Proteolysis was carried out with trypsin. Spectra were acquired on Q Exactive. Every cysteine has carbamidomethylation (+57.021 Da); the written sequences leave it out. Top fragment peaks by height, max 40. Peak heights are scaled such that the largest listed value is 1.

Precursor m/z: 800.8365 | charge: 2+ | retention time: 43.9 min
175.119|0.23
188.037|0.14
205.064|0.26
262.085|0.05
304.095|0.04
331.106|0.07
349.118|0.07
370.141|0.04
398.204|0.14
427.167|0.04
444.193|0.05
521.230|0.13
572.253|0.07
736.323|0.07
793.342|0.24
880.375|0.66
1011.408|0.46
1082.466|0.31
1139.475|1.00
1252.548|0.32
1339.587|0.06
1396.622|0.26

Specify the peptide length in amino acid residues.
Peptide length = 17 residues.

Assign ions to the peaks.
{"y1": 175.119, "b2": 205.064, "b3": 262.085, "b4-H2O": 331.106, "b4": 349.118, "b5-CH4SO": 398.204, "b5-H2O": 444.193, "y5": 521.230, "b7-H2O": 572.253, "y7": 736.323, "y8": 793.342, "y9": 880.375, "y10": 1011.408, "y12": 1139.475, "y13": 1252.548, "y14": 1339.587, "y15": 1396.622}

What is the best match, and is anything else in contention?
1. GM[Oxidation]GSLGAMSGSQGSSDR (confidence 99%)

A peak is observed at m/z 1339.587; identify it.
Peak m/z 1339.587 -> y14: the last 14 residues (SLGAMSGSQGSSDR), charge 1+.

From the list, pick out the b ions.
b2, b3 and b4.